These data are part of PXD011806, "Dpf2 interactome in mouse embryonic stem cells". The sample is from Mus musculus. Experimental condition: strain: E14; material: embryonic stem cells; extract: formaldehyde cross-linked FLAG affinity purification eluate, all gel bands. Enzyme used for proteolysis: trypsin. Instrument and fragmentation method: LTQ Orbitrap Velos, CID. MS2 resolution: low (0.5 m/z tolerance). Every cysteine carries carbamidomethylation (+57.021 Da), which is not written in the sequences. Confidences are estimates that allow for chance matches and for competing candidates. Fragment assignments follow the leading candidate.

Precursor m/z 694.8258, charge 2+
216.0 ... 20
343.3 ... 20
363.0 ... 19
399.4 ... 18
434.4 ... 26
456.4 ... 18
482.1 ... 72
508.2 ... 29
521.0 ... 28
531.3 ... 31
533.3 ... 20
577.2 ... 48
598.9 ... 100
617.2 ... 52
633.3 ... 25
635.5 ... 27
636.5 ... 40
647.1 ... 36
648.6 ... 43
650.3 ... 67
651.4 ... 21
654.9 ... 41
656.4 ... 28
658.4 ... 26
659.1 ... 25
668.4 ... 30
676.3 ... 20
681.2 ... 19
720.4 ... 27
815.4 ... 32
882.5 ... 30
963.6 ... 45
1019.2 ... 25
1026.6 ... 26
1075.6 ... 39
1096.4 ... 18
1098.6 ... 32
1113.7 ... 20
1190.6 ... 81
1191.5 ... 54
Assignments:
  363.0 y3
  399.4 a4
  434.4 y4
  482.1 y8²⁺
  1026.6 b9
  1075.6 y9
  1113.7 b10
  1190.6 y10
  1191.5 y10 iso1
Assignment: VVDLM(+31.99)AYMASKE
Assignment confidence: 0.55
Lower-ranked matches: VVDLMAYM(+31.99)ASKE (0.30)